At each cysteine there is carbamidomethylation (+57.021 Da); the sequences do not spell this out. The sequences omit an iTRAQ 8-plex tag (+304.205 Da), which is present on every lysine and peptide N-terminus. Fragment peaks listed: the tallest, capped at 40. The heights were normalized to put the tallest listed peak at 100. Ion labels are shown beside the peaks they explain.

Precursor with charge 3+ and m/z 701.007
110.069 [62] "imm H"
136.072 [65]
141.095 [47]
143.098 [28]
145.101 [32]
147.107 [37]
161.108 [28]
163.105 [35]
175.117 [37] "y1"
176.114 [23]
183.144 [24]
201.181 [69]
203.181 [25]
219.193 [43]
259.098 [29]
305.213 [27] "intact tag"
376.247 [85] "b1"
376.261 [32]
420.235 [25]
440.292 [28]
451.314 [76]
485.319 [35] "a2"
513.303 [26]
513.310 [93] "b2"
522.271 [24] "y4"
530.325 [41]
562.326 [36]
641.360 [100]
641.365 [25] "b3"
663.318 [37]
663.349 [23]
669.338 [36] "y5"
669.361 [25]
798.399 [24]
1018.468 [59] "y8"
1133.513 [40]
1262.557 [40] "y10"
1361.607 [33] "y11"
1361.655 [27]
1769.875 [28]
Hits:
1. AHQVVEDGYEFFAER (very strong, 99%)
PTMs: only the fixed ones; Monoisotopic mass: 2100.0219 Da; Explained intensity: 35%; Bonds covered: 9 of 14; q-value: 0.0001; Protein: Serine/threonine-protein phosphatase (Ahy_B07g087797, A0A444YCZ5); Location: 254-268; Neutral mass: 2099.999 Da; Stretches of unproven order: E6-D7, G8-E10, F12-E14

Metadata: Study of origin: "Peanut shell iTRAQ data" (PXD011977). Material from Arachis hypogaea was analysed. Conditions of this sample: run type: fraction series; material: shell; extract: high-pH reversed-phase peptide fraction; itraq channels: mixed treatment conditions. Protein cleavage by trypsin. Instrument: TripleTOF 5600.